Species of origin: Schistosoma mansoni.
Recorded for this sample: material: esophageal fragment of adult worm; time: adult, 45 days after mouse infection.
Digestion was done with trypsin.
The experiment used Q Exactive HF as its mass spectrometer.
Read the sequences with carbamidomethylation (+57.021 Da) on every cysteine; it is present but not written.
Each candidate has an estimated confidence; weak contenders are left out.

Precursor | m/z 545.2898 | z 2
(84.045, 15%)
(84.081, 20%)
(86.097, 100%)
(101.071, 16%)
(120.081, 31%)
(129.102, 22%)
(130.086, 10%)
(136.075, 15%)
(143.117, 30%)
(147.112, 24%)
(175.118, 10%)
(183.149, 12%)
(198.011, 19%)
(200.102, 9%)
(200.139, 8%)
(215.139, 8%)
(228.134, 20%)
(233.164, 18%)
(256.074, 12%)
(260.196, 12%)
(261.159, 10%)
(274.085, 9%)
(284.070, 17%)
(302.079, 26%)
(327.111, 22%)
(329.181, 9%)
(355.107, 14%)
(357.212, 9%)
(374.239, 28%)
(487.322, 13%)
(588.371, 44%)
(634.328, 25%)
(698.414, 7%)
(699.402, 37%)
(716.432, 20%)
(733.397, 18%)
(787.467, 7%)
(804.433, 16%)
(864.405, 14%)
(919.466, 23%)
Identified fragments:
175.118 → y1
634.328 → y5
733.397 → y6
804.433 → y7
919.466 → y8
143.117 → a2
86.097 → imm. L/I
120.081 → imm. F
Best hit: GIDAVNFPTR
Conf.: 90%
Chemical formula: C48H76N14O15 | Calculated mass: 1088.5615 Da | Precursor mass error: +3.3 ppm | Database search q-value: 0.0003 | Protein match: cGMP-dependent protein kinase (A0A3Q0KI04) | Residues: 618-627 | Precursor neutral mass: 1088.565 Da | Residues whose order the peaks leave open: G1-I2, N6-T9